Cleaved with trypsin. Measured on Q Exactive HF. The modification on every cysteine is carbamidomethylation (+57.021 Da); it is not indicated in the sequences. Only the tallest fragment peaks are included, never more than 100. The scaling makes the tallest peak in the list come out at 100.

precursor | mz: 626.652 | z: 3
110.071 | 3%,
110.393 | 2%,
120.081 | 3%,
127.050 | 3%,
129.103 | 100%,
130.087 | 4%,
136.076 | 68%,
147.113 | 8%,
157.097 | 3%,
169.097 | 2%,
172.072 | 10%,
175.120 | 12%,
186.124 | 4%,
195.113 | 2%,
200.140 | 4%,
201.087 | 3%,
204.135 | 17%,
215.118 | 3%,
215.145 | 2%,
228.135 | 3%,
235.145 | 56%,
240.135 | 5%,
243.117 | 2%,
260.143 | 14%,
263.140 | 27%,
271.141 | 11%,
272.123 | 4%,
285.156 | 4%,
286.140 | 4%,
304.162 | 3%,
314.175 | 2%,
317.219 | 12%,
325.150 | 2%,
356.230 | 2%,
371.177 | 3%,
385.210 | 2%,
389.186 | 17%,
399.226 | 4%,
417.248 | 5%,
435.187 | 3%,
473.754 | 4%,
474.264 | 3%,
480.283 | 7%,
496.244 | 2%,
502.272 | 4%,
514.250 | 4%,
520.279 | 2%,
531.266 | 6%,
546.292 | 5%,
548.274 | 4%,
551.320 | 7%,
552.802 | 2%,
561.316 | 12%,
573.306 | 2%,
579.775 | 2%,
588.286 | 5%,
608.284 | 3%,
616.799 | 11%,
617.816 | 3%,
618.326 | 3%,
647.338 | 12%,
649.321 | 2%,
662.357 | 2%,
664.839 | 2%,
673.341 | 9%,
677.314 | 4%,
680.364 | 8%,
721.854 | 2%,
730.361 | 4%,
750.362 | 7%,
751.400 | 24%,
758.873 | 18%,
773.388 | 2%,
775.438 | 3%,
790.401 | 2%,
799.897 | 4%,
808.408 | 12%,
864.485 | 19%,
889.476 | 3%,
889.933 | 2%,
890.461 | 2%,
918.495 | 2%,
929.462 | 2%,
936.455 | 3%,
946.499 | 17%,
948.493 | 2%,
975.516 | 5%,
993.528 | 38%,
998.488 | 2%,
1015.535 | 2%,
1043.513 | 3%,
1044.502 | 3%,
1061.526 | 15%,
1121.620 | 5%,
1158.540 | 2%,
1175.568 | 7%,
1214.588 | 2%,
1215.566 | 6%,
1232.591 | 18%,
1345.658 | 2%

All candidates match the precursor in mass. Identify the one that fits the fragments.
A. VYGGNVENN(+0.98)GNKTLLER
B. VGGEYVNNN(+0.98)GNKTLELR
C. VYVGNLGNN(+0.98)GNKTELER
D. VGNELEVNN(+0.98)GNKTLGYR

The answer is C, VYVGNLGNN(+0.98)GNKTELER.

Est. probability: 99%
Fragment assignments: 129.103 VG-CO internal, 136.076 imm Y, 157.097 VG internal, 172.072 GN internal, 175.120 y1, 200.140 NL-CO internal, 228.135 NL internal, 235.145 a2, 263.140 b2, 271.141 VGN internal, 285.156 GNL internal, 304.162 y2, 417.248 y3, 473.754 y8++, 531.266 y9++, 546.292 y4, 579.775 y10-NH3++, 588.286 y10++, 608.284 y11-NH3++, 616.799 y11++, 647.338 y5, 673.341 y12++, 721.854 y13-NH3++, 730.361 y13++, 750.362 y14-NH3++, 758.873 y14++, 775.438 y6, 799.897 y15-NH3++, 808.408 y15++, 889.476 y7, 889.933 y16++, 946.499 y8, 1043.513 y9-H2O, 1044.502 y9-NH3, 1061.526 y9, 1158.540 y10-NH3, 1175.568 y10, 1214.588 b12-NH3, 1215.566 y11-NH3, 1232.591 y11